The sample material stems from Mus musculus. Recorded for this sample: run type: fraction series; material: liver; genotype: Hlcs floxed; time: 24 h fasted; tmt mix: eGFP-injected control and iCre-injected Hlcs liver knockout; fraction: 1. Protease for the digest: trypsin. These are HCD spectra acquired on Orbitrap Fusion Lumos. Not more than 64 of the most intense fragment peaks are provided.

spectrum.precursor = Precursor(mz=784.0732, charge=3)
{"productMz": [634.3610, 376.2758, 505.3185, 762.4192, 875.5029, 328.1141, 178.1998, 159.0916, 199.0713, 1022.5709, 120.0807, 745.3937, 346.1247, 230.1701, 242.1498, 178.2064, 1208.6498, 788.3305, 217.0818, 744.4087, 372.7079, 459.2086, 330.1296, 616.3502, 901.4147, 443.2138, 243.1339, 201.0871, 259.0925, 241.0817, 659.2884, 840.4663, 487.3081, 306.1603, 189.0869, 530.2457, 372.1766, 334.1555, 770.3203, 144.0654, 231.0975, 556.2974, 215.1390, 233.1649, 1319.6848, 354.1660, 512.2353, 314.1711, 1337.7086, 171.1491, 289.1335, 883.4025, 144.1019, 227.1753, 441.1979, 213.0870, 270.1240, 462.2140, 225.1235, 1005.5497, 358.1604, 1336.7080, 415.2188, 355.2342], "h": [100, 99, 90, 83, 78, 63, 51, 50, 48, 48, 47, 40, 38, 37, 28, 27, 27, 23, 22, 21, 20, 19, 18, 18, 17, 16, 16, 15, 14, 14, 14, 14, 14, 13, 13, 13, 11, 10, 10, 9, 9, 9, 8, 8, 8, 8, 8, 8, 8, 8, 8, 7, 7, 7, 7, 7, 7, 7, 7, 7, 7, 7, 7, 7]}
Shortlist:
  DTELAEELLQWFLQEEK(+229.16) | 99%
Share of listed intensity explained: 90%
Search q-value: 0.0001
Precursor neutral mass: 2349.198 Da
Matched peaks: [(376.2758, "y1"), (505.3185, "y2"), (634.3610, "y3"), (762.4192, "y4"), (875.5029, "y5"), (1022.5709, "y6"), (1208.6498, "y7"), (1336.7080, "y8"), (217.0818, "b2"), (346.1247, "b3"), (459.2086, "b4"), (530.2457, "b5"), (659.2884, "b6"), (788.3305, "b7"), (901.4147, "b8"), (487.3081, "y2-H2O"), (616.3502, "y3-H2O"), (744.4087, "y4-H2O"), (745.3937, "y4-NH3"), (372.7079, "y4-H2O²⁺"), (1005.5497, "y6-NH3"), (1319.6848, "y8-NH3"), (199.0713, "b2-H2O"), (328.1141, "b3-H2O"), (441.1979, "b4-H2O"), (512.2353, "b5-H2O"), (770.3203, "b7-H2O"), (883.4025, "b8-H2O"), (189.0869, "a2"), (201.0871, "AE internal"), (213.0870, "TE-H2O internal"), (215.1390, "EL-CO internal"), (225.1235, "EL-H2O internal"), (227.1753, "LL internal"), (231.0975, "TE internal"), (241.0817, "EE-H2O internal"), (242.1498, "LQ internal"), (243.1339, "EL internal"), (259.0925, "EE internal"), (306.1603, "WF-CO internal"), (314.1711, "ELA internal"), (330.1296, "AEE internal"), (334.1555, "WF internal"), (354.1660, "EEL-H2O internal"), (355.2342, "LLQ internal"), (372.1766, "EEL internal"), (415.2188, "TELA internal"), (443.2138, "ELAE internal"), (462.2140, "QWF internal"), (120.0807, "immonium F"), (159.0916, "immonium W"), (230.1701, "cleaved tag"), (1337.7086, "y8+i")]